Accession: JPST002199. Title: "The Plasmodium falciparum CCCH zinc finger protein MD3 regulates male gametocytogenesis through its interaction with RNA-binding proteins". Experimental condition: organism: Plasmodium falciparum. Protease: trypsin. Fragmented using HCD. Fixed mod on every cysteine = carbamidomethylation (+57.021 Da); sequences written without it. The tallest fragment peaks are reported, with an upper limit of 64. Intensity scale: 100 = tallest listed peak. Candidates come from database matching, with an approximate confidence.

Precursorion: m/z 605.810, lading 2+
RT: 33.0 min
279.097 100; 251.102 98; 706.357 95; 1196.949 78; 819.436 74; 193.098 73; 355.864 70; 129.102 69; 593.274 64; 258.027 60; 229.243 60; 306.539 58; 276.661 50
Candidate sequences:
* DYLLISNNMK (high)
Chemical formula: C53H87N13O17S
Matched intensity: 53%
Bond coverage: 4 of 9
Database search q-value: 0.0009
Measured neutral mass: 1209.605 Da
Identified fragments:
b2: 279.097
a2: 251.102
y6: 706.357
b7: 819.436
y1-H2O: 129.102
y5: 593.274